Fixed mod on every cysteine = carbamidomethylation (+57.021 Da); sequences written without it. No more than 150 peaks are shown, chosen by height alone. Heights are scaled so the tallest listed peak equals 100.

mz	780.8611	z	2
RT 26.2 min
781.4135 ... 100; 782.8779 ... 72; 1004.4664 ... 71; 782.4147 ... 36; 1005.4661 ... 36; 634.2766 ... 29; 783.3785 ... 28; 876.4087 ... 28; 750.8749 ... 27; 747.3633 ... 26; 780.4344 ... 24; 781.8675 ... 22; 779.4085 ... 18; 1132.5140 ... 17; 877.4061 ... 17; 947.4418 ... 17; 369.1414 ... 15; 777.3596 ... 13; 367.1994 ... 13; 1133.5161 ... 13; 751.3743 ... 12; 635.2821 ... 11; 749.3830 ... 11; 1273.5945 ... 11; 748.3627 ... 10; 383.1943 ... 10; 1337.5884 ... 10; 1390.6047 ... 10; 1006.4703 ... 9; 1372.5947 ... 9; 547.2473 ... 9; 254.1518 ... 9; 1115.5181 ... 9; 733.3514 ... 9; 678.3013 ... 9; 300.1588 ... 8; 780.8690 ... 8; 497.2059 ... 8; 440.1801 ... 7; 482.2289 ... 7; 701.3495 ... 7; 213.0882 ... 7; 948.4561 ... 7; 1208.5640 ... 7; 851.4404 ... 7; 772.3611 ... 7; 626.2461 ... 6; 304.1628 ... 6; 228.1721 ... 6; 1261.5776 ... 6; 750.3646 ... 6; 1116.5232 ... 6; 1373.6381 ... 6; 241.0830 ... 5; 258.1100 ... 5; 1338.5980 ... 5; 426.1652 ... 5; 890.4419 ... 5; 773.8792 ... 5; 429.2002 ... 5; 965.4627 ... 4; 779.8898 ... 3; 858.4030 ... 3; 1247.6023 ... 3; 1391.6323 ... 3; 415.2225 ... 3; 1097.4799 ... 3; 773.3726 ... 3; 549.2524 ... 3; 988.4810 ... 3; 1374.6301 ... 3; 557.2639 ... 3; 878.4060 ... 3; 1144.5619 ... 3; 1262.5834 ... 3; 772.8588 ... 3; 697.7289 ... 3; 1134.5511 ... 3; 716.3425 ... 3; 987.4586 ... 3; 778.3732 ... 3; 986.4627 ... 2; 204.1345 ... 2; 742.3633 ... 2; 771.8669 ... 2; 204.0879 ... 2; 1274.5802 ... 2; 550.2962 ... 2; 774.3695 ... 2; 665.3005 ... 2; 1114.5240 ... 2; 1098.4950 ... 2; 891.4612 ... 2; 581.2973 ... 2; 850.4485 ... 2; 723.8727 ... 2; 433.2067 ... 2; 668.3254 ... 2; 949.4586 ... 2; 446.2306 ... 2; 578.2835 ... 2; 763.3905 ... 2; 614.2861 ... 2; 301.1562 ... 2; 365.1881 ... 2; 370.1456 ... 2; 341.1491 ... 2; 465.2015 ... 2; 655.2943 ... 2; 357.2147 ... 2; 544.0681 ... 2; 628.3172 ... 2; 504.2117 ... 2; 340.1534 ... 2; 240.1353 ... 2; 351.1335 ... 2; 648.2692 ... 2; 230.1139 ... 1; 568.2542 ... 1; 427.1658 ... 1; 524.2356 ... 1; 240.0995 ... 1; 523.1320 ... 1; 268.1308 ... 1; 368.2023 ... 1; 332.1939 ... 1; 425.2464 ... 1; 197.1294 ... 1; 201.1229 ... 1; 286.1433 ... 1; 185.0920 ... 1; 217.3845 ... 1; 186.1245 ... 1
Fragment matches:
mz,ion
240.0995,GAE-18 internal
258.1100,GAE internal
300.1588,b3
304.1628,y2
429.2002,b4
433.2067,y3
547.2473,y4
557.2639,b5
614.2861,b6
634.2766,y5
635.2821,y5 iso1
747.3633,y6
748.3627,y6 iso1
771.8669,parent-18^2
772.3611,parent-17^2
772.8588,parent-17^2 iso1
858.4030,y7-18
876.4087,y7
877.4061,y7 iso1
878.4060,y7 iso2
947.4418,y8
986.4627,y9-18
987.4586,y9-17
1004.4664,y9
1005.4661,y9 iso1
1006.4703,y9 iso2
1114.5240,y10-18
1115.5181,y10-17
1116.5232,y10-17 iso1
1132.5140,y10
1133.5161,y10 iso1
1261.5776,y11
1262.5834,y11 iso1
1372.5947,y12-18
1390.6047,y12
Ranked matches: {"AVT(fo)EQGAELSNEER": "80%", "(fo)-AVTEQGAELSNEER": "10%"}
Same sequence; the site is what is uncertain.
Protein match: 14-3-3 protein theta (YWHAQ, P27348)
Position in protein: 28-41
Species: Homo sapiens

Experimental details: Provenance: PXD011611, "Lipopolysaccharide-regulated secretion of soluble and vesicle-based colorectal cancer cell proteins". Organism(s): Homo sapiens. Proteins were cut into peptides with trypsin. Acquired on Q Exactive with HCD.